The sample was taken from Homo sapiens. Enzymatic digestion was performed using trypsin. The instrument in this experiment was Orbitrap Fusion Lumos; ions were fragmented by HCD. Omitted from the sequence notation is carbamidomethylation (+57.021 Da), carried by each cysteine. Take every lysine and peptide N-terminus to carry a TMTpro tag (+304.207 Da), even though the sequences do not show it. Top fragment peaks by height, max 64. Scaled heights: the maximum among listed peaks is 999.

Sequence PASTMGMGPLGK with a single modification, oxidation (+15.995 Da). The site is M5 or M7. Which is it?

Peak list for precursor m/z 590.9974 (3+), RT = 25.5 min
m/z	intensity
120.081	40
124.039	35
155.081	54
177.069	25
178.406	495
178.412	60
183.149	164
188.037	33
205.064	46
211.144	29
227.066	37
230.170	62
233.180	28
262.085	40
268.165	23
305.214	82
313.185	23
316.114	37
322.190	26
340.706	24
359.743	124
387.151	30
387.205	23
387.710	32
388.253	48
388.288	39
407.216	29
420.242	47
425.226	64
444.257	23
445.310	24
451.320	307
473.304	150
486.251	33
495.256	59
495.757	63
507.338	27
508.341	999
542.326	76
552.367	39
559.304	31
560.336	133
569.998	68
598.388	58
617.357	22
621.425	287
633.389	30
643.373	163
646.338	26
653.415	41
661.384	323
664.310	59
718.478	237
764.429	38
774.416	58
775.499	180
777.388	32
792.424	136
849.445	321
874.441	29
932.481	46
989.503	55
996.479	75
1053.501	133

With the modification at M7, the peptide reads PASTMGM(+15.99)GPLGK. Localization to M7 is in line with b5 at 792.424 and b6 at 849.445; localization to M5 is not.

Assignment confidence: 99%
Explained peaks:
- 155.081: int(GP)
- 177.069: int(GM(+15.99)-CO)
- 183.149: int(PL-CO)
- 205.064: int(GM(+15.99))
- 211.144: int(PL)
- 262.085: int(GM(+15.99)G)
- 268.165: int(GPL)
- 305.214: intact tag
- 359.743: y4^2
- 388.253: y5^2
- 445.310: a2
- 451.320: y1
- 473.304: b2
- 508.341: y2
- 542.326: b3-H2O
- 560.336: b3
- 621.425: y3
- 633.389: a4
- 643.373: b4-H2O
- 661.384: b4
- 718.478: y4
- 764.429: a5
- 774.416: b5-H2O
- 775.499: y5
- 792.424: b5
- 849.445: b6
- 932.481: b7-CH4SO
- 989.503: b8-CH4SO
- 996.479: b7
- 1053.501: b8